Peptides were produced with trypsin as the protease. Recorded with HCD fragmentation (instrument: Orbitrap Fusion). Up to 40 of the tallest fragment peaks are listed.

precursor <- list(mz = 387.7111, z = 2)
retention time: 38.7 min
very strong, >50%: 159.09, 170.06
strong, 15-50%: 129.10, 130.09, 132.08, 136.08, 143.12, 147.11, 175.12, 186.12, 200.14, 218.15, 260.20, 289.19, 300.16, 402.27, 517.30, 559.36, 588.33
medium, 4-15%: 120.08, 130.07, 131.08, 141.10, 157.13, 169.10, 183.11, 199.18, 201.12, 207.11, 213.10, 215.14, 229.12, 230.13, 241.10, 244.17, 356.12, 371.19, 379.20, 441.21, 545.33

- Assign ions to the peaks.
  147.11: y1 | 218.15: y2 | 289.19: y3 | 402.27: y4 | 517.30: y5 | 588.33: y6 | 129.10: y1-18 | 130.09: y1-17 | 200.14: y2-18 | 201.12: y2-17 | 230.13: a2 | 379.20: precursor-17^2 | 300.16: int ADL | 371.19: int ADLA | 159.09: immonium W

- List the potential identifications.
  WADLAAK
Estimated probability: 99%